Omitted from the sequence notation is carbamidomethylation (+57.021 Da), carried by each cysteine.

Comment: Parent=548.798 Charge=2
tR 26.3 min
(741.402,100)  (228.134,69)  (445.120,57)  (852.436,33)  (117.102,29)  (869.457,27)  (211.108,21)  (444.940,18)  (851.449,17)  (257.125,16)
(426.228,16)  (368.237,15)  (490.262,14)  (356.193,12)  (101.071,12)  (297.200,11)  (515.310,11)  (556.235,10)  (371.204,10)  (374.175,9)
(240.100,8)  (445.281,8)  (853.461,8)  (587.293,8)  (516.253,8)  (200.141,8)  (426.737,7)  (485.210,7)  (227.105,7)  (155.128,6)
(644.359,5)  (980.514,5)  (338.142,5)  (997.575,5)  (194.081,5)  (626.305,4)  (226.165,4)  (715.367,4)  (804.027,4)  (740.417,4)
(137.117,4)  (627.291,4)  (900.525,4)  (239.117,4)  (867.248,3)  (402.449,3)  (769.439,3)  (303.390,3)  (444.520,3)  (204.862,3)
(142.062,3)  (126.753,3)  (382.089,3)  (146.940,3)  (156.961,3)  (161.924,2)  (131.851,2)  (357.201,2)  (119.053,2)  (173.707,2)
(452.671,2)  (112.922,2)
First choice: VQQPEFAAAK[Label:13C(6)15N(2)]
P(correct): 99%
Formula: C43[13C]6H77N11[15N]2O15
Calculated mass: 1095.5804 Da
Cleavages seen: 8 of 9
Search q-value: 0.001
Organism: Escherichia coli
Observed mass: 1095.581 Da
Residues whose order the peaks leave open: V1-Q2
Peak assignments: 101.071: immonium Q, 137.117: y1-H2O, 155.128: y1, 200.141: a2, 211.108: b2-NH3, 226.165: y2, 227.105: PE internal, 228.134: b2, 257.125: QQ internal, 297.200: y3, 356.193: b3, 368.237: y4, 371.204: y7++, 426.228: y8-H2O++, 490.262: y9-H2O++, 515.310: y5, 644.359: y6, 741.402: y7, 851.449: y8-H2O, 852.436: y8-NH3, 869.457: y8

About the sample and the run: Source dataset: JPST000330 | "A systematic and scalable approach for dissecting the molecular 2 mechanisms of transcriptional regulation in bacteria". The biological material was derived from Escherichia coli. Protease for the digest: trypsin. Instrument used: LTQ Orbitrap Elite. Fragmentation used: HCD.